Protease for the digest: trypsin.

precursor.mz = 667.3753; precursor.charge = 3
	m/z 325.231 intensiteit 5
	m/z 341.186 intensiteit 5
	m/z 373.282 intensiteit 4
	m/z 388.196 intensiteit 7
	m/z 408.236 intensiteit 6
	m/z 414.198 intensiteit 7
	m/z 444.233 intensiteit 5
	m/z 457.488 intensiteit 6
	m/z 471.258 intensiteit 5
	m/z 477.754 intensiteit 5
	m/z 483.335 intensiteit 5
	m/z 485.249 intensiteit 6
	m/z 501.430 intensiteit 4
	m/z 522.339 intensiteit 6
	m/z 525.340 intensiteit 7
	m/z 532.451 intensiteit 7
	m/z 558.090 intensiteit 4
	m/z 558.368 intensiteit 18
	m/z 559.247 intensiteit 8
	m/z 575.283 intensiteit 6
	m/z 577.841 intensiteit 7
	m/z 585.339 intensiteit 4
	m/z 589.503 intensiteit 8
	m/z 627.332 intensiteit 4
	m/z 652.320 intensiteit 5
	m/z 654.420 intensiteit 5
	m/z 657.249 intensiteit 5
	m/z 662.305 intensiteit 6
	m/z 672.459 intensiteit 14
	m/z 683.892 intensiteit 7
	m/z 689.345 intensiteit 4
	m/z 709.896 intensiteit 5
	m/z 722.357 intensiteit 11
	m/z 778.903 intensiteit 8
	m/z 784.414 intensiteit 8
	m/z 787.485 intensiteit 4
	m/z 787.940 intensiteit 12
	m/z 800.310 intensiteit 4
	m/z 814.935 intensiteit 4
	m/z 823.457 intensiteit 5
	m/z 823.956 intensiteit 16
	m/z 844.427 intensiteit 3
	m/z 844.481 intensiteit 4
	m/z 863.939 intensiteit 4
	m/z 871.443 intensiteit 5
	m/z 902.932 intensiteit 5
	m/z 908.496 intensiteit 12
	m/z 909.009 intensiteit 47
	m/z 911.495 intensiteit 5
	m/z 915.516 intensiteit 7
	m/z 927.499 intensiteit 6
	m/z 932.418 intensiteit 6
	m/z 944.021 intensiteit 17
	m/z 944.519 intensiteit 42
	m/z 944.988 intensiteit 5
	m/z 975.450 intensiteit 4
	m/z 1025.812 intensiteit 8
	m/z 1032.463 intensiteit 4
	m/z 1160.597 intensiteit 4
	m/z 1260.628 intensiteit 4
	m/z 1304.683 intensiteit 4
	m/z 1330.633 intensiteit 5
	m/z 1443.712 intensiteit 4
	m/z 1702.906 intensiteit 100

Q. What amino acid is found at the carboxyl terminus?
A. K, lysine.

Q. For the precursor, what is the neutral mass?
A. From (m/z − 1.00728) × 3 we get 1999.104 Da.

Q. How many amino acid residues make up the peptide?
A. 19 residues long.

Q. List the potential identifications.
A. IAIGAASIMEKEDIGQIIK
Estimated confidence: 99%
Next best: n/a

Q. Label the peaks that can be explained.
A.
y3: 373.282
int(DIGQ): 414.198
y4-H2O: 483.335
y5: 558.368
y6-NH3: 654.420
y14^2: 787.940
y15-NH3^2: 814.935
y15^2: 823.457
y17^2: 908.496
y8: 915.516
b18^2: 927.499
y18^2: 944.021
y16: 1702.906

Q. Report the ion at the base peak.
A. The annotation at m/z 1702.906 is y16, which stands for the last 16 residues (GAASIMEKEDIGQIIK), charge 1+.

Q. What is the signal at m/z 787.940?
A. m/z 787.940 represents y14^2, namely the last 14 residues (ASIMEKEDIGQIIK), charge 2+.

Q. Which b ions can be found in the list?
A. b18.

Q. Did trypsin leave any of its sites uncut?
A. The missed-cleavage count is 1, with no cut after K11.